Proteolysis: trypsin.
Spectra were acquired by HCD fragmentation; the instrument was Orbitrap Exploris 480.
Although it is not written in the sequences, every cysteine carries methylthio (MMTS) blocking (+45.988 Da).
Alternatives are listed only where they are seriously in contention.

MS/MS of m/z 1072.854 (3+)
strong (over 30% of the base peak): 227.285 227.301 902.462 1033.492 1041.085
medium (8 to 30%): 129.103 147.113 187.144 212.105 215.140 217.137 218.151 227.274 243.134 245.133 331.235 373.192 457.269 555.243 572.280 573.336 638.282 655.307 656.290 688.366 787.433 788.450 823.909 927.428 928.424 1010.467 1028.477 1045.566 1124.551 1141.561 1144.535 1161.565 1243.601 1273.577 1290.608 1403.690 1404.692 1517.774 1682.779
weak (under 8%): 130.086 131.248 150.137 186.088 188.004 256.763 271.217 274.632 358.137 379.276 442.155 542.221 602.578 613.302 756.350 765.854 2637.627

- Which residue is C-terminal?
  K, lysine.

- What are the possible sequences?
  MLQGPDGDITITNDGATILEQMDVDNQIAK
How sure: 0.99
Competing matches: n/a

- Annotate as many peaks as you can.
  129.103: y1-18, 130.086: y1-17, 147.113: y1, 186.088: internal-QG, 187.144: internal-IT-28, 215.140: internal-IT, 217.137: a2, 218.151: y2, 243.134: internal-LE, 245.133: b2, 331.235: y3, 358.137: internal-DNQ, 373.192: b3, 457.269: internal-TILE, 572.280: y10-18^2, 573.336: y5, 688.366: y6, 787.433: y7, 902.462: y8, 927.428: b9, 1010.467: b10-18, 1028.477: b10, 1141.561: b11, 1144.535: y10-17, 1161.565: y10, 1273.577: y11-17, 1290.608: y11, 1403.690: y12, 1404.692: y12 isotope, 1682.779: b17-18

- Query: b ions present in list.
  b2, b3, b9, b10 and b11.

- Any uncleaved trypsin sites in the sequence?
  Missed cleavages: none.

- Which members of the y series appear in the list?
  y1, y2, y3, y5, y6, y7, y8, y10, y11 and y12.

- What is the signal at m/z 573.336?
  At m/z 573.336 the ion is y5, which denotes the last 5 residues (NQIAK), charge 1+.